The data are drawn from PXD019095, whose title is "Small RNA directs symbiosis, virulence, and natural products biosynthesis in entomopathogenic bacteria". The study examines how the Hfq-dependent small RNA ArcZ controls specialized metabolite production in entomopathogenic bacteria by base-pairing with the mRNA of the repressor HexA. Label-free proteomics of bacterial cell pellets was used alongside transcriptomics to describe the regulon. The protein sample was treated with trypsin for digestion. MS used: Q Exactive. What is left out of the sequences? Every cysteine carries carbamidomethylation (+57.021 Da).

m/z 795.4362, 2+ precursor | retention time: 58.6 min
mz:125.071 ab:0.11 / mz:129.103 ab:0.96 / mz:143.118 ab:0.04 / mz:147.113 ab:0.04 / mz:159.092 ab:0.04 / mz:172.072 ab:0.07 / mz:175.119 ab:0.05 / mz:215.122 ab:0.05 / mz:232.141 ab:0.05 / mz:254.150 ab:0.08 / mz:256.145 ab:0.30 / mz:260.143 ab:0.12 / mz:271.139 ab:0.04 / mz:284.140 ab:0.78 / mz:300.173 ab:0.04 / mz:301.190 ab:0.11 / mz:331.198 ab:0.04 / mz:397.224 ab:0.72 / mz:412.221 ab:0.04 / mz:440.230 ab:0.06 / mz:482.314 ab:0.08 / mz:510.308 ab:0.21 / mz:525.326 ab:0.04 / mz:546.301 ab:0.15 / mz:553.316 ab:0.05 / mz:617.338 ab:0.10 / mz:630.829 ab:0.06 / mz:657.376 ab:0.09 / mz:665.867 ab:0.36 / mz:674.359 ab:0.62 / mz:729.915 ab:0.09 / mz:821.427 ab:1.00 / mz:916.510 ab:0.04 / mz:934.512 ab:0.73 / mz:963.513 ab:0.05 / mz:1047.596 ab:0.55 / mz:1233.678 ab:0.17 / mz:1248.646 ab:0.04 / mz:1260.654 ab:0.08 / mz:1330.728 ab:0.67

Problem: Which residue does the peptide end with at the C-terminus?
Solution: The residue is arginine (R).

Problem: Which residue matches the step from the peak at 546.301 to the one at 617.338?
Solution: The spacing of 71.037 matches alanine (A), whose residue mass is 71.037.

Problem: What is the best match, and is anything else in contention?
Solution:
* MKPWLIFGAGSGIGR - 0.99

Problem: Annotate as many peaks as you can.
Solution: 159.092 [immonium W] | 175.119 [y1] | 232.141 [y2] | 256.145 [internal PW-CO] | 260.143 [b2] | 284.140 [internal PW] | 300.173 [internal WL] | 397.224 [internal PWL] | 510.308 [internal PWLI] | 525.326 [internal KPWL] | 546.301 [y6] | 617.338 [y7] | 657.376 [internal PWLIF] | 665.867 [y13++] | 674.359 [y8] | 729.915 [y14++] | 821.427 [y9] | 916.510 [b7] | 934.512 [y10] | 1047.596 [y11] | 1233.678 [y12] | 1330.728 [y13]

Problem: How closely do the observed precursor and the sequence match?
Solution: The m/z calculates to 795.4347, so the error is +1.9 ppm.

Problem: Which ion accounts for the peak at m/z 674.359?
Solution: m/z: 674.359 | Ion: y8 | Description: the last 8 residues (GAGSGIGR), charge 1+

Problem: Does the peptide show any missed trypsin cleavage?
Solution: Zero.

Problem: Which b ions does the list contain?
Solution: b2 and b7.